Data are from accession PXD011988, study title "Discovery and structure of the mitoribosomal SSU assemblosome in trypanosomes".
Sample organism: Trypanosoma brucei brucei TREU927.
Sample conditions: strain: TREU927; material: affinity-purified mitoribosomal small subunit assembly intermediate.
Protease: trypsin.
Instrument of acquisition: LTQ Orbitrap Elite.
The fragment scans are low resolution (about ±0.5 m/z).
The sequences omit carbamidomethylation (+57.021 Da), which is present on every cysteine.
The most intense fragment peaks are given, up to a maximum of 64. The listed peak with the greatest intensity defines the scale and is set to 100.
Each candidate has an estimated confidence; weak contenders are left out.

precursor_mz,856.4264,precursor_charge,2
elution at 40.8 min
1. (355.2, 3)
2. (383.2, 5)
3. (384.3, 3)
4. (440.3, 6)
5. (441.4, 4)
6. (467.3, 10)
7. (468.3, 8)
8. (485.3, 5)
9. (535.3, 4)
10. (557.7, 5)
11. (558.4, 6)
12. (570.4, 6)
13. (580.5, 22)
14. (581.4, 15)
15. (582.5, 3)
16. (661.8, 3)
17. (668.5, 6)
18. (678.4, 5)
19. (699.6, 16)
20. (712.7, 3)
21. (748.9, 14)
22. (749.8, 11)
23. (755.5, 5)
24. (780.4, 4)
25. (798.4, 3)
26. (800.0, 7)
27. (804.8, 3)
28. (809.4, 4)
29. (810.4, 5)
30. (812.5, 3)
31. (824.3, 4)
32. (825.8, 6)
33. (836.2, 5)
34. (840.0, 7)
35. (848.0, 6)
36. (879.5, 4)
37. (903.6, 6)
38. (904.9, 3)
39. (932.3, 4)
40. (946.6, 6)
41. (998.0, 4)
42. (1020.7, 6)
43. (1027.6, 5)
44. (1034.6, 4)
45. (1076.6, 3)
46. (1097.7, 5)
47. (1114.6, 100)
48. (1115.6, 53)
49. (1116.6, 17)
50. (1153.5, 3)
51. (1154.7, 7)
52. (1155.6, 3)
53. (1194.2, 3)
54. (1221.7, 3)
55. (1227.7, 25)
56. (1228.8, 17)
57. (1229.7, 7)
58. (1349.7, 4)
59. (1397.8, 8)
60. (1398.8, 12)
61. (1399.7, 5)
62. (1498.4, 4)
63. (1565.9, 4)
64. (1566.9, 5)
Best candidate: NTVGLLPAHMWETDK [almost certain]
Modified residues: none
Elemental formula: C76H118N20O23S
Monoisotopic mass: 1710.8399 Da
Explained intensity: 55%
Bond coverage: 9 of 14
Species: Trypanosoma brucei
Measured neutral mass: 1710.838 Da
Assignments:
355.2 b(4)-17
467.3 b(5)-18
485.3 b(5)
580.5 b(6)-18
678.4 y(5)
699.6 y(12)^2+
748.9 y(13)^2+
809.4 y(6)
903.6 b(9)
946.6 y(7)
1034.6 b(10)
1114.6 y(9)
1115.6 y(9) isotope
1227.7 y(10)
1228.8 y(10) isotope
1349.7 b(12)
1397.8 y(12)
1565.9 b(14)